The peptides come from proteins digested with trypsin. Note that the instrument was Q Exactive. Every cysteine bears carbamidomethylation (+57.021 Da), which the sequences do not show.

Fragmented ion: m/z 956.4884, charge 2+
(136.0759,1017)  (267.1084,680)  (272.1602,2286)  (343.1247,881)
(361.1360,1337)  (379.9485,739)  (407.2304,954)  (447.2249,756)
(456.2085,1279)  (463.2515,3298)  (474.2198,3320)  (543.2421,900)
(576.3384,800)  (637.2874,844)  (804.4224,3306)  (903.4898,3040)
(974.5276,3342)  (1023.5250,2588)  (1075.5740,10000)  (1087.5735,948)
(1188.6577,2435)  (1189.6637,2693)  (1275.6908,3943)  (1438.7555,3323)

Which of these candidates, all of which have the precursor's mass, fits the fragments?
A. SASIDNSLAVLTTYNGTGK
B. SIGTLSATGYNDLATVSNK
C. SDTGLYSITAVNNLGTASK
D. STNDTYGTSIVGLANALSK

Candidate C. b and y ions matched: 2 for A, 0 for B, 12 for C and 0 for D.

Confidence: 99%
Fragment annotation:
| m/z | ion |
|---|---|
| 136.08 | immonium Y |
| 272.16 | int(TGL) |
| 343.12 | b4-H2O |
| 361.14 | b4 |
| 456.21 | b5-H2O |
| 463.25 | y5 |
| 474.22 | b5 |
| 576.34 | y6 |
| 637.29 | b6 |
| 804.42 | y8 |
| 903.49 | y9 |
| 974.53 | y10 |
| 1075.57 | y11 |
| 1188.66 | y12 |
| 1189.66 | y12+i |
| 1275.69 | y13 |
| 1438.76 | y14 |